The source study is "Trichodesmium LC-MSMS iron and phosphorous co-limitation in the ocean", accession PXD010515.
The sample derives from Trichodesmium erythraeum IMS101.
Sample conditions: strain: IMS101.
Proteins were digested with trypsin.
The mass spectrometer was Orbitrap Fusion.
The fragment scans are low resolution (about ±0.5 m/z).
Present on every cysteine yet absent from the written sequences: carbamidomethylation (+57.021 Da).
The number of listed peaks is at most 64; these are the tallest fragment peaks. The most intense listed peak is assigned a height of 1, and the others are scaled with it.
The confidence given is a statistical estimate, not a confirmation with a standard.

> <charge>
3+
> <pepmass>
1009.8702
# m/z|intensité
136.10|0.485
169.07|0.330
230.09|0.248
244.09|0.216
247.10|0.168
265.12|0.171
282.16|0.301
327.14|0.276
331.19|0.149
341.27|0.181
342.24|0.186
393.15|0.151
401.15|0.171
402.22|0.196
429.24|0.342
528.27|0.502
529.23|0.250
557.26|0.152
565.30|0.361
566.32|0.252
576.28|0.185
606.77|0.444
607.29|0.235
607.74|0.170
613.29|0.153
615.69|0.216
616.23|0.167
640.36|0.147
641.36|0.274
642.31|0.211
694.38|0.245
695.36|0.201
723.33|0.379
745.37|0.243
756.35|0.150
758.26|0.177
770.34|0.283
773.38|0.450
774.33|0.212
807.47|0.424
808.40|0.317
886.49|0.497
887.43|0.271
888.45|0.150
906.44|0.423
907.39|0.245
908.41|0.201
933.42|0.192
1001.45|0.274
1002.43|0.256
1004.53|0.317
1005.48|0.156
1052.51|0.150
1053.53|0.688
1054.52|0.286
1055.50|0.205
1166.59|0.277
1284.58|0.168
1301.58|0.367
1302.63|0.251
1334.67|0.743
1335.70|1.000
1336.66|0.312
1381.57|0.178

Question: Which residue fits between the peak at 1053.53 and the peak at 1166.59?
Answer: They sit 113.06 apart, and that matches leucine or isoleucine (L/I) (residue mass 113.08).

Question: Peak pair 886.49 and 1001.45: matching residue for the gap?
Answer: Delta = 114.96; match: aspartate (D) (residue mass 115.03).

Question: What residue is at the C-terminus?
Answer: Lysine, K.

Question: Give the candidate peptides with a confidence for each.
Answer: KEEVSSLIDQTAYTQPAIFVIEYALAK (prob. 0.99)

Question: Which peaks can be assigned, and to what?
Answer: 331.19 is y3, 402.22 is y4, 565.30 is y5, 694.38 is y6, 807.47 is y7, 906.44 is y8, 1053.53 is y9, 1166.59 is y10, 1334.67 is y12, 244.09 is b4 2+, 773.38 is b7, 886.49 is b8, 1001.45 is b9, 615.69 is b11 2+, 1301.58 is b12, 756.35 is b7-NH3, 1284.58 is b12-NH3, 1052.51 is b19-H2O 2+, 230.09 is a2, 745.37 is a7, 136.10 is imm. Y, 774.33 is b7 M+1, 887.43 is b8 M+1, 907.39 is y8 M+1, 1054.52 is y9 M+1, 1302.63 is b12 M+1

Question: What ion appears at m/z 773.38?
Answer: At m/z 773.38: b7, corresponding to the first 7 residues (KEEVSSL), charge 1+.